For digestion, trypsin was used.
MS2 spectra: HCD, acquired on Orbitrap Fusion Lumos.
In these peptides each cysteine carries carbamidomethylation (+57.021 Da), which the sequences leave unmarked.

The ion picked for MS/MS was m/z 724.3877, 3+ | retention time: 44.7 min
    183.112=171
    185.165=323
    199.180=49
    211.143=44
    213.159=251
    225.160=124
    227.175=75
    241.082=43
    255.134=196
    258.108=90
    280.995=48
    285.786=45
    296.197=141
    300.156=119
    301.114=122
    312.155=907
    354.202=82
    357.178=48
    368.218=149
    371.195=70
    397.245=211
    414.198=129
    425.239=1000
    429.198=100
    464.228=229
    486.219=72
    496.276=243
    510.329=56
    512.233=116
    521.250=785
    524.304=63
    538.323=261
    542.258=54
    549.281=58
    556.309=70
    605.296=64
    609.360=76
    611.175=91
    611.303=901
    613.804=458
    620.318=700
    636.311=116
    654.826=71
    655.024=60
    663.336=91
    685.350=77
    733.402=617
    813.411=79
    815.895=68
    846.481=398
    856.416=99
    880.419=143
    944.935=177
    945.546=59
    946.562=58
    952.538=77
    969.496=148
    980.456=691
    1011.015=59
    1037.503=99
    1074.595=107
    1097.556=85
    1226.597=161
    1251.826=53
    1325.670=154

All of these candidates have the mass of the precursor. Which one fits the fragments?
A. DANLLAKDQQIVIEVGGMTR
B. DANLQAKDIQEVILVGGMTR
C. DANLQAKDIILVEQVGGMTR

The answer is B. The counts of b and y ions that match are 9 for A, 19 for B and 9 for C.

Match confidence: very strong, 99%
Annotated peaks: 464.228 y4; 521.250 y5; 620.318 y6; 733.402 y7; 846.481 y8; 945.546 y9; 1074.595 y10; 301.114 b3; 414.198 b4; 542.258 b5; 371.195 b7²⁺; 856.416 b8; 969.496 b9; 1097.556 b10; 549.281 b10²⁺; 1226.597 b11; 613.804 b11²⁺; 1325.670 b12; 663.336 b12²⁺; 605.296 b11-NH3²⁺; 654.826 b12-NH3²⁺; 357.178 int. DIQ; 486.219 int. DIQE